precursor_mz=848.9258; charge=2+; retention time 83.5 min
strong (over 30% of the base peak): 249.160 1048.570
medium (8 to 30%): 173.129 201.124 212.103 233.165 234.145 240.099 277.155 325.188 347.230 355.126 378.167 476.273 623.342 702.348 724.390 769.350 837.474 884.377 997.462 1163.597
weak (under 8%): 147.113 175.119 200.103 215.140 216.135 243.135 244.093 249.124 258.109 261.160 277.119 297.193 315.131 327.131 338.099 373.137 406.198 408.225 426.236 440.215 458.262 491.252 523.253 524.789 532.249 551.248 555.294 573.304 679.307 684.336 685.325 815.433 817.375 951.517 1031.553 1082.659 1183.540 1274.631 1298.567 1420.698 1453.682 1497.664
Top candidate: YIEQDPNITFEISK
Certainty: very high, 99%
Other contenders: none found
Calculated monoisotopic mass: 1695.8356 Da; Precursor error: +0.9 ppm; Intensity explained: 78%; Cleavages seen: 12 of 13; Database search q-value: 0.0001; Organism: Fusobacterium nucleatum
What each peak is: y1 at 147.113 | IS-CO internal at 173.129 | IS internal at 201.124 | PN internal at 212.103 | IT internal at 215.140 | y2-H2O at 216.135 | y2 at 234.145 | EQ-H2O internal at 240.099 | IE internal at 243.135 | QD internal at 244.093 | TF internal at 249.124 | a2 at 249.160 | EQ internal at 258.109 | FE internal at 277.119 | b2 at 277.155 | PNI internal at 325.188 | DPN internal at 327.131 | y3 at 347.230 | EQD-H2O internal at 355.126 | EQD internal at 373.137 | TFE internal at 378.167 | b3 at 406.198 | PNIT internal at 426.236 | DPNI internal at 440.215 | y4-H2O at 458.262 | y4 at 476.273 | ITFE internal at 491.252 | y9++ at 524.789 | PNITF internal at 573.304 | y5 at 623.342 | PNITFE internal at 702.348 | y6 at 724.390 | y7 at 837.474 | y8 at 951.517 | y9-NH3 at 1031.553 | y9 at 1048.570 | y10 at 1163.597 | y11-NH3 at 1274.631 | y12 at 1420.698

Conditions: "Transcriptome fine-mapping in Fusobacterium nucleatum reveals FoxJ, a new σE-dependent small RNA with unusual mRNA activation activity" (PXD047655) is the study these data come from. Species: Fusobacterium nucleatum subsp. nucleatum ATCC 23726. Conditions of this sample: strain: ATCC 23726; material: cells; genome: NZ_CP028109.1. Digestion protease: trypsin. Note that the data were acquired on Orbitrap Fusion with HCD fragmentation.